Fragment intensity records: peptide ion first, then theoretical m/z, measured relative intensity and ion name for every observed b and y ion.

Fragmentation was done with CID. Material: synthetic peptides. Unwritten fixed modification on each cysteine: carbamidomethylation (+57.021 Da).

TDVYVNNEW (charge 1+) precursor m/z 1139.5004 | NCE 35
(448.183,2) <y3>
(479.214,3) <b4>
(562.226,21) <y4>
(578.282,14) <b5>
(661.294,16) <y5>
(692.325,11) <b6>
(806.368,15) <b7>
(824.357,23) <y6>
(923.426,8) <y7>
(935.411,100) <b8>

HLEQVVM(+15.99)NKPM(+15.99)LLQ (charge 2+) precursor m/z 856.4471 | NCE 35
(251.150,9) <b2>
(373.245,2) <y3>
(380.193,7) <b3>
(484.237,2) <b8^2>
(508.251,14) <b4>
(553.291,7) <y9^2>
(596.811,7) <b10^2>
(602.825,2) <y10^2>
(607.320,52) <b5>
(617.333,25) <y5>
(666.854,5) <y11^2>
(670.328,9) <b11^2>
(706.388,86) <b6>
(726.871,25) <b12^2>
(731.376,2) <y12^2>
(745.428,14) <y6>
(783.413,100) <b13^2>
(787.918,7) <y13^2>
(967.467,25) <b8>
(1006.506,20) <y8>
(1095.562,43) <b9>
(1105.574,27) <y9>
(1204.643,9) <y10>
(1332.701,11) <y11>
(1461.744,25) <y12>

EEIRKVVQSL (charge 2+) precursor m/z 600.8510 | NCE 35
(219.134,8) <y2>
(259.092,6) <b2>
(328.690,2) <b5^2>
(347.193,11) <y3>
(372.177,2) <b3>
(378.224,1) <b6^2>
(415.266,8) <y7^2>
(427.758,5) <b7^2>
(446.261,8) <y4>
(471.808,100) <y8^2>
(491.788,17) <b8^2>
(528.278,13) <b4>
(535.304,35) <b9^2>
(536.330,23) <y9^2>
(656.373,12) <b5>
(673.424,8) <y6>
(755.441,35) <b6>
(829.525,6) <y7>
(854.509,65) <b7>
(942.609,5) <y8>
(982.568,13) <b8>

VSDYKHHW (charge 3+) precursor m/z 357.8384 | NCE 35
(187.108,4) <b2>
(205.097,6) <y1>
(240.111,2) <y3^2>
(297.150,1) <b5^2>
(302.135,9) <b3>
(342.156,13) <y2>
(385.690,63) <y5^2>
(434.209,11) <b7^2>
(443.204,38) <y6^2>
(479.215,5) <y3>
(486.720,100) <y7^2>

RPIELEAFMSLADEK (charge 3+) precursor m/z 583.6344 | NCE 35
(254.161,1) <b2>
(276.155,13) <y2>
(305.190,2) <b5^2>
(331.671,4) <y6^2>
(367.245,4) <b3>
(369.711,11) <b6^2>
(391.182,66) <y3>
(397.192,17) <y7^2>
(405.229,32) <b7^2>
(462.219,85) <y4>
(470.726,28) <y8^2>
(478.764,71) <b8^2>
(496.288,10) <b4>
(506.244,18) <y9^2>
(544.284,93) <b9^2>
(570.766,18) <y10^2>
(575.304,24) <y5>
(587.800,6) <b10^2>
(609.372,9) <b5>
(627.308,6) <y11^2>
(644.342,67) <b11^2>
(662.336,100) <y6>
(679.860,89) <b12^2>
(691.829,2) <y12^2>
(737.374,29) <b13^2>
(738.414,39) <b6>
(748.371,5) <y13^2>
(793.376,56) <y7>
(796.897,7) <y14^2>
(801.895,35) <b14^2>
(809.452,39) <b7>
(940.444,20) <y8>
(956.520,32) <b8>
(1011.482,6) <y9>
(1087.560,4) <b9>

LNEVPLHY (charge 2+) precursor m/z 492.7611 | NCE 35
(182.081,8) <y1>
(228.134,22) <b2>
(265.142,1) <y4^2>
(319.140,3) <y2>
(357.177,21) <b3>
(379.198,1) <y6^2>
(402.224,6) <b7^2>
(436.219,6) <y7^2>
(456.245,37) <b4>
(529.277,100) <y4>
(628.345,26) <y5>
(757.388,38) <y6>
(803.441,7) <b7>
(871.431,6) <y7>